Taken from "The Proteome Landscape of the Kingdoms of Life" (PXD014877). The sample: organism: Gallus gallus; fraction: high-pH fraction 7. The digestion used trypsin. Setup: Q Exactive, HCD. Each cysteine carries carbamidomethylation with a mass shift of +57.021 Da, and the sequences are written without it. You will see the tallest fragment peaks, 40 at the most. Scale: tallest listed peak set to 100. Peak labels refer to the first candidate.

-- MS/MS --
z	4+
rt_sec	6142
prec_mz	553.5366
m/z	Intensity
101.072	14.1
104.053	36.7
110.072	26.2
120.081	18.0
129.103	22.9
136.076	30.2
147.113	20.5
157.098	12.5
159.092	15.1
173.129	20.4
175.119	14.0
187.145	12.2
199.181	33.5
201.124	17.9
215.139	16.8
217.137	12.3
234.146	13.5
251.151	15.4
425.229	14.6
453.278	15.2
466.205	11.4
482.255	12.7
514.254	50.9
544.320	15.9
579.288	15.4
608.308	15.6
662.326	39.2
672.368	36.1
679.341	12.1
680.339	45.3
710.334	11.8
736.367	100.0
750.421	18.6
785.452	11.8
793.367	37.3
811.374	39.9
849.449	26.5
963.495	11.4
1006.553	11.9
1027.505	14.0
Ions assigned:
m/z 101.072: immonium Q
m/z 104.053: immonium M
m/z 110.072: immonium H
m/z 136.076: immonium Y
m/z 175.119: y1
m/z 251.151: b2
m/z 482.255: y8-CH4SO^2
m/z 514.254: y8^2
m/z 963.495: y8-CH4SO
m/z 1027.505: y8
Proposed peptide: LHTVYQTVELPETHQM(ox)LR, probability 60% or other, probability 40%
Precursor neutral mass: 2210.117 Da
Probable co-eluting peptide: GGHVDLTMLGAM(ox)QVSK, 3+, precursor 553.94. Ions: y1 147.113, y2 234.146, b5 466.205, b6 579.288, y5 608.308, y6 679.341, b7 680.339, y7 736.367, b8 811.374, y8 849.449